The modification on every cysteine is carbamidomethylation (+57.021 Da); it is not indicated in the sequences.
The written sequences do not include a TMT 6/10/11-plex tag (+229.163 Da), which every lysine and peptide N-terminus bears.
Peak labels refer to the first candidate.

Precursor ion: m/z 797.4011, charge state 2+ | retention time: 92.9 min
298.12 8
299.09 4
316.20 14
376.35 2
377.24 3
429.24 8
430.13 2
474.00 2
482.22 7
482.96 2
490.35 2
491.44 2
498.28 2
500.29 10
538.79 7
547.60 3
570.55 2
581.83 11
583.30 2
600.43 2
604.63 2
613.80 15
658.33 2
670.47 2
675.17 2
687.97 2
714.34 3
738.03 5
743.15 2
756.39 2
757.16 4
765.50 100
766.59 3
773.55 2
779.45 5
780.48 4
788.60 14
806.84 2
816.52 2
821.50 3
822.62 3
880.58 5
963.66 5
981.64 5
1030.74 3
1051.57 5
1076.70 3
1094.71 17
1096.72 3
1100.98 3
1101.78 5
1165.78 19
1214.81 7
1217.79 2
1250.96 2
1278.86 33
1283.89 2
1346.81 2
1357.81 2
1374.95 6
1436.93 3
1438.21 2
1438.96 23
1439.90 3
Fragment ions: 1278.86 is b9+, 1438.96 is b10+, 1165.78 is b8+, 1094.71 is b7+, 788.60 is p-H2O++, 316.20 is y2+, 500.29 is y4+, 298.12 is y2-H2O+, 429.24 is y3+, 981.64 is b6+, 880.58 is b5+, 963.66 is b6-H2O+, 1076.70 is b7-H2O+, 377.24 is b1+, 1439.90 is b10+ isotope, 600.43 is y10-H2O++, 430.13 is y3+ isotope
Candidate: FLNM(+15.99)ETIALCH (prob. 0.99)
Modifications: oxidation on M4
Chemical formula: C67[13C]4H113N16[15N]O20S2
Precursor mass error: -1.1 ppm
Share of listed intensity explained: 40%
Cleavages seen: 7 of 10
Protein: Calcineurin B homologous protein 3 (Tesc, Q9JKL5)
Organism: Mus musculus
Neutral mass: 1592.788 Da
Order taken from the database: L2-E5

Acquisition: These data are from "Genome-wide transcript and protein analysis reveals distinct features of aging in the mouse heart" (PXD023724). Organism: Mus musculus. The sample: strain: Diversity Outbred; material: heart; mixed in run: 10 mice of ages 6, 12 and 18 months, both sexes. The digestion used trypsin. MS/MS on Orbitrap Fusion, fragmentation by CID. Low-resolution MS/MS; allow 0.5 m/z on fragment masses.